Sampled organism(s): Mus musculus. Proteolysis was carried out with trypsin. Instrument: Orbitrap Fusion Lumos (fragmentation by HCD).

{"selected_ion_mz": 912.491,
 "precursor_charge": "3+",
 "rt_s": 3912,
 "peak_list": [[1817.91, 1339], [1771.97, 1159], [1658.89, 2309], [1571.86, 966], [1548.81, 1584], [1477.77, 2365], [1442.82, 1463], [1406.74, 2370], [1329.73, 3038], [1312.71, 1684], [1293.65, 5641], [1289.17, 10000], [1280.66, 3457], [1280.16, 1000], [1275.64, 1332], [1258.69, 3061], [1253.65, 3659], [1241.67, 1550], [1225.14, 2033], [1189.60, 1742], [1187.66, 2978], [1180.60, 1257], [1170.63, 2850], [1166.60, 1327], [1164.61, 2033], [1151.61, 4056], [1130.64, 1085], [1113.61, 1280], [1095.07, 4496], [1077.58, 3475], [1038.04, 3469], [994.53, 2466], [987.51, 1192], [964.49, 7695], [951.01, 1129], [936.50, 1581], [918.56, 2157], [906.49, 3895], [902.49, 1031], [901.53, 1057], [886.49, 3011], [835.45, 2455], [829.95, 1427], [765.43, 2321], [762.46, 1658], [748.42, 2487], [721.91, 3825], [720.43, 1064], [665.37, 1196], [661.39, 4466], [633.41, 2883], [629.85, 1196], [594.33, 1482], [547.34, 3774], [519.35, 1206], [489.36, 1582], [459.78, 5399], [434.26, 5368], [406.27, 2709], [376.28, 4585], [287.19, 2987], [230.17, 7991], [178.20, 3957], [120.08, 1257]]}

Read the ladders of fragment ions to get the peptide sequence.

In neutral form, the 3+ precursor at m/z 912.491 has a mass of 2734.451 Da.

Take water plus a proton (19.018) as the start and read the y series from the C-terminus:
y1 376.28: +357.26 = K(+229.16)
y2 489.36: +113.08 = L/I
y4 633.41: +144.05 = a gap consistent with G + S
y5 762.46: +129.05 = E
y6 918.56: +156.10 = R
y8 1130.64: +212.08 = a gap consistent with D + P
y9 1187.66: +57.02 = G
y10 1258.69: +71.03 = A
y11 1329.73: +71.04 = A
y12 1442.82: +113.09 = L/I
y13 1571.86: +129.04 = E
y14 1658.89: +87.03 = S
y15 1771.97: +113.08 = L/I
Going from the last y ion to the whole peptide (MH+): 963.49 = a stretch of undetermined residues

Start at 1.007 (a proton) and follow the b series from the N-terminus:
b1 287.19: +286.18 = G with the terminal +229.16
b2 434.26: +147.07 = F
b3 547.34: +113.08 = L/I
b4 661.39: +114.05 = N
b5 748.42: +87.03 = S
b6 835.45: +87.03 = S
b7 964.49: +129.04 = E
b8 1077.58: +113.09 = L/I
b9 1164.61: +87.03 = S
b10 1293.65: +129.04 = E
b11 1406.74: +113.09 = L/I
b12 1477.77: +71.03 = A
b13 1548.81: +71.04 = A
b 1817.91: +269.10 = a stretch of undetermined residues

Sequence with mass gaps: (tmt)-GFLNSSELSELAAG<212.08>RE<144.05>LK(tmt). L stands for leucine or isoleucine, which have the same mass.

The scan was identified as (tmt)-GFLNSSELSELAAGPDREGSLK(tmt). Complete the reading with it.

212.08: PD, 212.080 by calculation
144.05: GS, 144.053 by calculation
Total: 2734.454 Da calculated, 2734.451 Da from the precursor.

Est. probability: 0.99
Ion assignments: 376.28 = y1 | 489.36 = y2 | 633.41 = y4 | 762.46 = y5 | 918.56 = y6 | 459.78 = y6++ | 1130.64 = y8 | 1187.66 = y9 | 594.33 = y9++ | 1258.69 = y10 | 629.85 = y10++ | 1329.73 = y11 | 665.37 = y11++ | 1442.82 = y12 | 721.91 = y12++ | 1571.86 = y13 | 1658.89 = y14 | 829.95 = y14++ | 1771.97 = y15 | 886.49 = y15++ | 951.01 = y16++ | 994.53 = y17++ | 1038.04 = y18++ | 1095.07 = y19++ | 1151.61 = y20++ | 1225.14 = y21++ | 287.19 = b1 | 434.26 = b2 | 547.34 = b3 | 661.39 = b4 | 748.42 = b5 | 835.45 = b6 | 964.49 = b7 | 1077.58 = b8 | 1164.61 = b9 | 1293.65 = b10 | 1406.74 = b11 | 1477.77 = b12 | 1548.81 = b13 | 1817.91 = b16 | 987.51 = b17++ | 1180.60 = b21++ | 901.53 = y6-NH3 | 1113.61 = y8-NH3 | 1170.63 = y9-NH3 | 1241.67 = y10-NH3 | 1312.71 = y11-NH3 | 1275.64 = b10-H2O | 406.27 = a2 | 519.35 = a3 | 720.43 = a5 | 936.50 = a7 | 906.49 = prec-H2O+++ | 120.08 = immonium F | 230.17 = intact tag